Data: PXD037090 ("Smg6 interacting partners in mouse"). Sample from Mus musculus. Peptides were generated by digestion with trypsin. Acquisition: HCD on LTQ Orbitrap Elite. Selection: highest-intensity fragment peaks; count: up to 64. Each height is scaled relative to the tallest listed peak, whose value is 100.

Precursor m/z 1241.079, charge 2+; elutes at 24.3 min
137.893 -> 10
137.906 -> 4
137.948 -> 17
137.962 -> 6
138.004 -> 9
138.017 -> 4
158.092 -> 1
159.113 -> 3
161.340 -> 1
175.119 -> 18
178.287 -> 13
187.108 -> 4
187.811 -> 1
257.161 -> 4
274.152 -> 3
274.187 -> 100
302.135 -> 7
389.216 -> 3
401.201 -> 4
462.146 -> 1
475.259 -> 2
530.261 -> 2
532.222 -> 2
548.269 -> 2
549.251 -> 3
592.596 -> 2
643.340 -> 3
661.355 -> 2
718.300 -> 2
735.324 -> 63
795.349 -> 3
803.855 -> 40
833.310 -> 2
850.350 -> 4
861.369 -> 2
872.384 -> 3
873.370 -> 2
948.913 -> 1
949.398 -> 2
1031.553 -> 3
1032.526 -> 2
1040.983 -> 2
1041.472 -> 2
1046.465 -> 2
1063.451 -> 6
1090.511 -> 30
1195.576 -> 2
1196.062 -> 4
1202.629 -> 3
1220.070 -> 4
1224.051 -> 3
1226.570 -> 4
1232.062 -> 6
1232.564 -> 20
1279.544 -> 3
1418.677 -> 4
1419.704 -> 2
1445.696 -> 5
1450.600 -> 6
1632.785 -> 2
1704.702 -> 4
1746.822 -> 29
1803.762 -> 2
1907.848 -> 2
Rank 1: SVDVFLVDRGNSENVDWC(cam)DVR
Chance of being right: 0.99
Modified residues: carbamidomethylation on C18
Formula: C105H161N31O37S
Intensity explained: 77%
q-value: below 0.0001
Neutral mass: 2480.143 Da
Stretches of unproven order: S1-V2, G10-N11, S12-E13, N14-V15
Interpreted peaks: 274.19 -> y2; 735.32 -> y5; 803.86 -> y13 2+; 1090.51 -> y18 2+; 1746.82 -> b16; 1232.56 -> precursor-NH3 2+; 175.12 -> y1; 302.14 -> b3; 1450.60 -> y12; 1232.06 -> precursor-H2O 2+; 1063.45 -> y8; 187.11 -> b2; 1704.70 -> y14-NH3; 401.20 -> b4; 257.16 -> y2-NH3; 850.35 -> y6; 1418.68 -> b13; 1031.55 -> b9; 1202.63 -> b11; 643.34 -> b6-H2O; 159.11 -> a2; 1279.54 -> y10; 389.22 -> y3; 795.35 -> y13-NH3 2+; 549.25 -> y4; 1040.98 -> y17 2+; 661.36 -> b6; 718.30 -> y5-NH3; 861.37 -> y14 2+; 548.27 -> b5; 530.26 -> b5-H2O; 1803.76 -> y15-NH3; 532.22 -> y4-NH3; 462.15 -> int(DWC(cam)); 158.09 -> y1-NH3